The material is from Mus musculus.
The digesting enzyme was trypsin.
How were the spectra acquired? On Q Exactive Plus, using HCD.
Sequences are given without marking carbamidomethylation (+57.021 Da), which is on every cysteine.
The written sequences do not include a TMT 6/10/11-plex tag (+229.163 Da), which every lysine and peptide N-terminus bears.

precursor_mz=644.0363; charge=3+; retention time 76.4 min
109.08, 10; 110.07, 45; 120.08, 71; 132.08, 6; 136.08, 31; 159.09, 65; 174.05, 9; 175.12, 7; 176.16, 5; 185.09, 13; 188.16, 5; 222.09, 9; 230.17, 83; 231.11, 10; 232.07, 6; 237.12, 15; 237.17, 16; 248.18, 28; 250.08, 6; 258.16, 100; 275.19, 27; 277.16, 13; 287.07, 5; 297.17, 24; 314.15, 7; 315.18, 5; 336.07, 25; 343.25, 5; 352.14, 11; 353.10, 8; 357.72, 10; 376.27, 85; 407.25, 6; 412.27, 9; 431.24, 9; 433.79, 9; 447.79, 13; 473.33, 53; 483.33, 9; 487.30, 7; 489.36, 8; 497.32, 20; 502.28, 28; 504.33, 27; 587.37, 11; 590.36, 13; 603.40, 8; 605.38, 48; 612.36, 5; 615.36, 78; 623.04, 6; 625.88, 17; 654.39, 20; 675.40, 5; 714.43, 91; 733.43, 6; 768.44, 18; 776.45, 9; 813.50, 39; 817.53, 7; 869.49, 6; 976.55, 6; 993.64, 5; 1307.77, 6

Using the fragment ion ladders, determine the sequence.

Charge 3+ and m/z 644.0363 put the neutral mass of the precursor at 1929.087 Da.

The y-ion series, read from the C-terminus, with a start of 19.018 (water plus a proton):
y1 376.27: +357.25 = K(+229.16)
y2 504.33: +128.06 = Q
y3 605.38: +101.05 = T
y4 768.44: +163.06 = Y
y5 869.49: +101.05 = T
From the last y ion to the intact peptide (MH+): 1060.60 = a gap of unknown composition

b ions, from the N-terminus, starting at a proton (1.007):
b2 431.24: +430.23 = maybe N + S, after taking off the terminal +229.16; order not shown
b3 502.28: +71.04 = A
b4 615.36: +113.08 = L/I
b5 714.43: +99.07 = V
b6 813.50: +99.07 = V

Across the two ladders, b 813.50 to the complement of y 869.49: 248.11 = maybe F + T; order not shown

Result: <430.23>ALVV<248.11>TYTQK, incomplete where a mass is shown. Mass does not tell L from I, so L stands for either.

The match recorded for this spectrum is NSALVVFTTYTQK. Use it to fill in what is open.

430.23: [TMT6plex]-NS, 430.238 by calculation
248.11: FT, 248.116 by calculation
Peptide mass: 1929.098 Da (calculated).

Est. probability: 99%
Ion assignments: [(120.08, "imm F"), (136.08, "imm Y"), (230.17, "whole tag"), (376.27, "y1"), (431.24, "b2"), (487.30, "y2-NH3"), (502.28, "b3"), (504.33, "y2"), (587.37, "y3-H2O"), (605.38, "y3"), (615.36, "b4"), (714.43, "b5"), (768.44, "y4"), (813.50, "b6"), (869.49, "y5")]